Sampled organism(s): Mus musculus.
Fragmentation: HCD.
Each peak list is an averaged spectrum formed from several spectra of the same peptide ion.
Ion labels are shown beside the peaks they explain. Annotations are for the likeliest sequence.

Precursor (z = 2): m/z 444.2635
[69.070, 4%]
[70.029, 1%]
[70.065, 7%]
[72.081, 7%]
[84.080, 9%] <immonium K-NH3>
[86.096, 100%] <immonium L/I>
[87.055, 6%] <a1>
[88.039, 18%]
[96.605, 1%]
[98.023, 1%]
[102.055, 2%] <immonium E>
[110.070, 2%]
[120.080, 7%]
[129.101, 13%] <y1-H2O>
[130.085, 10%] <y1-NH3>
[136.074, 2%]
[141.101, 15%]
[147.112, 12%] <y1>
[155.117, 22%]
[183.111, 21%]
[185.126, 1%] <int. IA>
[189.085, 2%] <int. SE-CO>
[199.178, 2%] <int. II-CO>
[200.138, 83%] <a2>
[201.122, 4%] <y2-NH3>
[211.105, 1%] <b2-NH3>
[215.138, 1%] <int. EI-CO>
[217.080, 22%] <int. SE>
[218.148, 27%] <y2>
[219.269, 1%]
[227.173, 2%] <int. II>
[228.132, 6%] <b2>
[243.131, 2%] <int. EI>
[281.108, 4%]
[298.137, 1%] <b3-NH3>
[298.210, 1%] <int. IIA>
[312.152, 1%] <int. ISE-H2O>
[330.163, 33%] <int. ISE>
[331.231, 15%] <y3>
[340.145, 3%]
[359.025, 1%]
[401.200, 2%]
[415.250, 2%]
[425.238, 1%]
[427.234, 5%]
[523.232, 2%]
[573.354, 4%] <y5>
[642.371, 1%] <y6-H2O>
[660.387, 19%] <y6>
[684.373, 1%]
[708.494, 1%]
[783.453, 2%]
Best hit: NISEIIAK
Chance of being right: 65%
Other candidates: LNSEILAK (confidence 25%)
Another sequence also explains some of the peaks.